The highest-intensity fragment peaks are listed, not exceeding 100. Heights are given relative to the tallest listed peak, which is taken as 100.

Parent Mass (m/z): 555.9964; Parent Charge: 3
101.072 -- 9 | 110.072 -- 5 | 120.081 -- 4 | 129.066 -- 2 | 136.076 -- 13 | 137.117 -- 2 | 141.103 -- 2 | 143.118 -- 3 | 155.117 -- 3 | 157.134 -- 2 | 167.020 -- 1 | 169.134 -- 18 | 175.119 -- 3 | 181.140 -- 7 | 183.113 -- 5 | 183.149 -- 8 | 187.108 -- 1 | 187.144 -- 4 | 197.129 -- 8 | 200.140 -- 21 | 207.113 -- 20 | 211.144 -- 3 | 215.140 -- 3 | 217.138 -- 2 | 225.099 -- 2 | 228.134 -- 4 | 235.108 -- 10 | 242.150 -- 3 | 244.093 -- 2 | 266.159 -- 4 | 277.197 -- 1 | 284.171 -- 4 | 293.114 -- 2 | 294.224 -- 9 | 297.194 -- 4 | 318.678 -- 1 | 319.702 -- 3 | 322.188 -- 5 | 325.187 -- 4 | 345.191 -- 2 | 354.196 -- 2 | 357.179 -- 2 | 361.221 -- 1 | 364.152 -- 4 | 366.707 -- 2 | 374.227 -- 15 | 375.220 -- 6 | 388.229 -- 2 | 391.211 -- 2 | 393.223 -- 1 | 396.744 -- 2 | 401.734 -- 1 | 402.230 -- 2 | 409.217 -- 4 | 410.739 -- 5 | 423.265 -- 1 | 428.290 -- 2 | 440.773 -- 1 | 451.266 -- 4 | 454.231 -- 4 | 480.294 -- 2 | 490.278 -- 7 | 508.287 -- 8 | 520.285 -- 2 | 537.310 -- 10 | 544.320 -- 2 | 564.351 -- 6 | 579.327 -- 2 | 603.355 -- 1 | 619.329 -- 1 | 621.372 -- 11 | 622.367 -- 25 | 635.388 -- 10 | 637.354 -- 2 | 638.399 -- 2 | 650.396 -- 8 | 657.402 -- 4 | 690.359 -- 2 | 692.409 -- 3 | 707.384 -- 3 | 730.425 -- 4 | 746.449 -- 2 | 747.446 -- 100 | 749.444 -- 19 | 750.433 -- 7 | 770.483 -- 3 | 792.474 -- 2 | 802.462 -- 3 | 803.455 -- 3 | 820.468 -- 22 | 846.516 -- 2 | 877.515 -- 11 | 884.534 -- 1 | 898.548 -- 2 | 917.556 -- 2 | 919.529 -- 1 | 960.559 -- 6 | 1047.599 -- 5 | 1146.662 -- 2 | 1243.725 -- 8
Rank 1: ALHSVLQAVPLNELR(+6.02)
Estimated confidence: 99%
Next best: none
Modifications: a heavy SILAC label on R15; Calculated mass: 1664.9669 Da; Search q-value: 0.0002; Protein match: 26S proteasome non-ATPase regulatory subunit 5 (PSMD5, Q16401); Observed mass: 1664.967 Da
Annotation: 101.07 immonium Q, 110.07 immonium H, 157.13 a2, 169.13 int VP-CO, 181.14 y1, 183.15 int PL-CO, 187.11 int SV, 197.13 int VP, 200.14 int LN-CO, 211.14 int PL, 225.10 int HS, 228.13 int LN, 242.15 int LQ, 244.09 int NE, 277.20 y2-NH3, 294.22 y2, 322.19 b3, 325.19 int PLN, 357.18 int LNE, 366.71 b7-NH3^2+, 374.23 y6^2+, 375.22 b7^2+, 391.21 b4-H2O, 401.73 b8-H2O^2+, 402.23 b8-NH3^2+, 409.22 b4, 410.74 b8^2+, 423.27 y3, 451.27 b9-H2O^2+, 454.23 int PLNE, 480.29 a5, 490.28 b5-H2O, 508.29 b5, 520.29 y4-NH3, 537.31 y4, 603.36 b6-H2O, 621.37 b6, 622.37 b12^2+, 650.40 y5, 730.43 y6-NH3, 747.45 y6, 792.47 a8, 802.46 b8-H2O, 820.47 b8, 846.52 y7, 917.56 y8, 919.53 b9, 1243.73 b12

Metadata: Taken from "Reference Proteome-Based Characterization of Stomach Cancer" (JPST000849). Species: Homo sapiens. Sample details: strain: SNU-1; material: cells; health: stomach cancer; fraction: fraction 7. Protein digestion was performed with trypsin. Measured on Q Exactive (HCD).